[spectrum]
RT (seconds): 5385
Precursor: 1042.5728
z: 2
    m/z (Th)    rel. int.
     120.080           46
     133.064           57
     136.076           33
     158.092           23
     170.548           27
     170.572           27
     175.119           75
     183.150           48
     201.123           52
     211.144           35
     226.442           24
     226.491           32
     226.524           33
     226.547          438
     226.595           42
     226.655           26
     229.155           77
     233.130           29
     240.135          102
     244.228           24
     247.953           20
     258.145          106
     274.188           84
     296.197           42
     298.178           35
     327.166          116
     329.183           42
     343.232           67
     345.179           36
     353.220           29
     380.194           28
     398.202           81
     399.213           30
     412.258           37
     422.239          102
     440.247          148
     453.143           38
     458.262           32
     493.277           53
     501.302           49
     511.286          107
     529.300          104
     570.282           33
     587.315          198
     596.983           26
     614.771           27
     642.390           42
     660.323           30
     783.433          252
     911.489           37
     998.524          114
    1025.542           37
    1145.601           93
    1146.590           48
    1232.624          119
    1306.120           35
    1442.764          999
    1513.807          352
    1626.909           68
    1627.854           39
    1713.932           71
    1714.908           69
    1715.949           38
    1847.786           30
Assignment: ISGISIAPISFSQPVPSEVR - near certain
Chemical formula: C94H154N24O29; Monoisotopic mass: 2083.1314 Da; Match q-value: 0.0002; Protein: Uncharacterized protein (CBS1_07090, A0ABX5QSU5); Neutral mass: 2083.131 Da; Residues whose order the peaks leave open: I1-S2, P8-I9, P14-V15, P16-E18
Peak identities: 1442.764 is y_13; 1513.807 is y_14; 783.433 is y_7; 587.315 is y_5; 440.247 is b_5-H2O; 1232.624 is y_11; 998.524 is y_9; 258.145 is b_3; 422.239 is internal-QPVP; 240.135 is b_3-H2O; 1145.601 is y_10; 274.188 is y_2; 175.119 is y_1; 1713.932 is y_16; 1626.909 is y_15; 201.123 is b_2; 183.150 is internal-PI-CO; 120.080 is immonium F; 642.390 is b_7; 911.489 is y_8; 345.179 is internal-SGIS; 211.144 is internal-PI; 298.178 is internal-PIS; 570.282 is y_5-NH3; 458.262 is b_5; 353.220 is b_4-H2O; 158.092 is y_1-NH3

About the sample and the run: Sample organism: Fervidobacterium changbaicum. Conditions of this sample: strain: CBS-1; genome: CP026721. Enzyme used for proteolysis: trypsin. The instrument was Orbitrap Exploris 480.